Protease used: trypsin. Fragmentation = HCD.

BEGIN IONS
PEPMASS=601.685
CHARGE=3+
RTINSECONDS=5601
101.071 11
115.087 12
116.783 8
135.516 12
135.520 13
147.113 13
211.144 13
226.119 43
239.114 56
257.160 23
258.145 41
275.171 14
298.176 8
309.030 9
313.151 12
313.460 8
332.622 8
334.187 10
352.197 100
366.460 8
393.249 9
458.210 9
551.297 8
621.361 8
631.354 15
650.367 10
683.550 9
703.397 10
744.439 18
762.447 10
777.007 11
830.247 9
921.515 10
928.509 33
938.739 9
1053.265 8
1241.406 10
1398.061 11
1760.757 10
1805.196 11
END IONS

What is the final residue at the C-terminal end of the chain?
K, that is, lysine.

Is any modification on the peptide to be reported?
No, nothing to report.

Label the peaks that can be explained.
* 147.113 = y1
* 275.171 = y2
* 703.397 = y6
* 928.509 = y8
* 621.361 = y11++
* 239.114 = b2
* 352.197 = b3
* 762.447 = b7
* 257.160 = y2-H2O
* 258.145 = y2-NH3
* 334.187 = b3-H2O
* 631.354 = b6-H2O
* 744.439 = b7-H2O
* 211.144 = internal-LP
* 226.119 = internal-PQ
* 298.176 = internal-PLS
* 313.151 = internal-PQS
* 101.071 = Q immonium

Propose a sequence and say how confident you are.
THLPLSLLPQSLLDQK (99%)

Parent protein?
Sulfotransferase 1A1 (Sult1a1, P52840), residues 103 to 118 (not unique: other genes encoding it, 1).